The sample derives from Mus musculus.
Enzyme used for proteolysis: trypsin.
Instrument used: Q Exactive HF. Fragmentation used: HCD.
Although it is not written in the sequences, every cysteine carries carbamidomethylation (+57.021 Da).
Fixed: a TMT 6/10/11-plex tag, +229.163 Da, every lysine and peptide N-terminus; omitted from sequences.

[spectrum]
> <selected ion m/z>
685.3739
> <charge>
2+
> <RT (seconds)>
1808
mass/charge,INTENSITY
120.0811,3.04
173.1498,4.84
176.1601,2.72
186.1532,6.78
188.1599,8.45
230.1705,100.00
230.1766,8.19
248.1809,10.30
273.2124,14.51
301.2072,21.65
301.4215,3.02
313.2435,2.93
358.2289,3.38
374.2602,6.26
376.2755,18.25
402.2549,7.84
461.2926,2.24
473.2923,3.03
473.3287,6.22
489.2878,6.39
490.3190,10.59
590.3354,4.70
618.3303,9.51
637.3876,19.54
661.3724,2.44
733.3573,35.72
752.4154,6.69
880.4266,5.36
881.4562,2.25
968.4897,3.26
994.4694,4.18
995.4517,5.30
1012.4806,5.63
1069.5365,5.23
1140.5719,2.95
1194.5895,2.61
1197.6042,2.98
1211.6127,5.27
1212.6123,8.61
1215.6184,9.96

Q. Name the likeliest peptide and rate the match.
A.
  ATSEDFNK: 0.99

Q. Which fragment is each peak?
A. 230.17: intact tag, 733.36: b5, 301.21: b1, 637.39: y3, 376.28: y1, 273.21: a1, 490.32: y2, 618.33: b4, 402.25: b2, 752.42: y4, 489.29: b3, 374.26: a2, 880.43: b6, 1069.54: y7, 590.34: a4, 994.47: b7, 968.49: y6, 120.08: imm F, 473.29: y2-17, 881.46: y5, 461.29: a3

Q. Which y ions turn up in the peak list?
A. y1, y2, y3, y4, y5, y6 and y7.